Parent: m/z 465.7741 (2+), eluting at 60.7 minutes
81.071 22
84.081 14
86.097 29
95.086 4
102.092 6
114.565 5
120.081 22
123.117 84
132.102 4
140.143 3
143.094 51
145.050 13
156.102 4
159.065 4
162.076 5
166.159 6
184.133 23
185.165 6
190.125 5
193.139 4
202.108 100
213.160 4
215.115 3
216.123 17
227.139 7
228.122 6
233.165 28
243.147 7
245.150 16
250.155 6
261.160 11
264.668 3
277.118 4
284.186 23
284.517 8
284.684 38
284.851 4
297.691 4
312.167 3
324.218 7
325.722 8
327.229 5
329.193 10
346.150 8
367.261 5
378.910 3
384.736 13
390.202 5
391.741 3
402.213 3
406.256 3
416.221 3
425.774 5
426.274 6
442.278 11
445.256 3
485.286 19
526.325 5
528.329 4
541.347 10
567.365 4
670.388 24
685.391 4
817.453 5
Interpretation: LFEVLGPR
Match probability: 0.99
Modifications: none
Calculated mass: 929.5335 Da
Species: Ectocarpus siliculosus
Observed mass: 929.534 Da
Residues the ladder does not order: G6-R8
Peak annotations:
81.071 22 ?
84.081 14 ?
86.097 29 immonium L/I
95.086 4 ?
102.092 6 ?
114.565 5 ?
120.081 22 immonium F
123.117 84 ?
132.102 4 ?
140.143 3 ?
143.094 51 ?
145.050 13 ?
156.102 4 ?
159.065 4 ?
162.076 5 ?
166.159 6 ?
184.133 23 ?
185.165 6 ?
190.125 5 ?
193.139 4 ?
202.108 100 ?
213.160 4 ?
215.115 3 ?
216.123 17 ?
227.139 7 ?
228.122 6 ?
233.165 28 a(2)
243.147 7 b(2)-H2O
245.150 16 ?
250.155 6 ?
261.160 11 b(2)
264.668 3 ?
277.118 4 ?
284.186 23 ?
284.517 8 ?
284.684 38 ?
284.851 4 ?
297.691 4 ?
312.167 3 y(3)-NH3
324.218 7 ?
325.722 8 ?
327.229 5 ?
329.193 10 y(3)
346.150 8 ?
367.261 5 ?
378.910 3 ?
384.736 13 ?
390.202 5 b(3)
391.741 3 ?
402.213 3 ?
406.256 3 ?
416.221 3 ?
425.774 5 ?
426.274 6 ?
442.278 11 y(4)
445.256 3 ?
485.286 19 ?
526.325 5 ?
528.329 4 ?
541.347 10 y(5)
567.365 4 ?
670.388 24 y(6)
685.391 4 ?
817.453 5 y(7)

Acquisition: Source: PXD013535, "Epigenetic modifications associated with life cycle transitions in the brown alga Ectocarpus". The sample was prepared from Ectocarpus siliculosus. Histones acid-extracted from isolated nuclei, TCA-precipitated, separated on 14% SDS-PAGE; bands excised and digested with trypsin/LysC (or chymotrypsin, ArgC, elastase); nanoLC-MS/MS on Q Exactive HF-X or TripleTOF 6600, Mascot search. Experimental condition: strain: Ec32; material: histones from isolated nuclei; extract: acid-extracted histones, SDS-PAGE gel band, protease digest. The protein sample was treated with trypsin for digestion. Spectra were acquired by HCD fragmentation; the instrument was Q Exactive HF-X.